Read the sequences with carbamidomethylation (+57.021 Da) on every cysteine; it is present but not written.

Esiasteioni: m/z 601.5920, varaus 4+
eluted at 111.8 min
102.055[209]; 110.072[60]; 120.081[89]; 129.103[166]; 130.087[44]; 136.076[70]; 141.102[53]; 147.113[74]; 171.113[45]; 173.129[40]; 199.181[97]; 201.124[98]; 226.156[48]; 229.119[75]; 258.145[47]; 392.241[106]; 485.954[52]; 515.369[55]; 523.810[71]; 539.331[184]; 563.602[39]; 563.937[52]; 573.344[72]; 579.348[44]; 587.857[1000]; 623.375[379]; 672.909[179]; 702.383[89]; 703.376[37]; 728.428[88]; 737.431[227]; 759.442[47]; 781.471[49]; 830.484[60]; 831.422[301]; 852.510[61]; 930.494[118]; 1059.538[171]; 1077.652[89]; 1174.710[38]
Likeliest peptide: KPFSIEEVEVAPPKAHEVRIK 99%
Modified residues: none | Calculated monoisotopic mass: 2402.3322 Da | Mass error: +2.8 ppm | Intensity explained: 88%
Fragment ions: y10(2+) = 587.857 | y11(2+) = 623.375 | b7 = 831.422 | y13(2+) = 737.431 | imm(E) = 102.055 | y9(2+) = 539.331 | y12(2+) = 672.909 | b9 = 1059.538 | y1-H2O = 129.103 | b8 = 930.494 | y10(3+) = 392.241 | int(SI) = 201.124 | b6 = 702.383 | y9 = 1077.652 | imm(F) = 120.081 | y13-H2O(2+) = 728.428 | int(EV) = 229.119 | y1 = 147.113 | b5 = 573.344 | y7 = 852.510 | imm(H) = 110.072 | y4 = 515.369 | y6 = 781.471 | b2 = 226.156 | int(VA) = 171.113 | y1-NH3 = 130.087 | y10-NH3(2+) = 579.348 | int(SI-CO) = 173.129 | y10 = 1174.710 | b13-H2O(2+) = 703.376

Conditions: The biological material was derived from Homo sapiens. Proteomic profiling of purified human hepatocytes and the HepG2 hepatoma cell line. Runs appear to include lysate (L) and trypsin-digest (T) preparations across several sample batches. Conditions of this sample: method: Q Exactive, LC-MS/MS. For digestion, trypsin was used. Precursor fragmentation: HCD.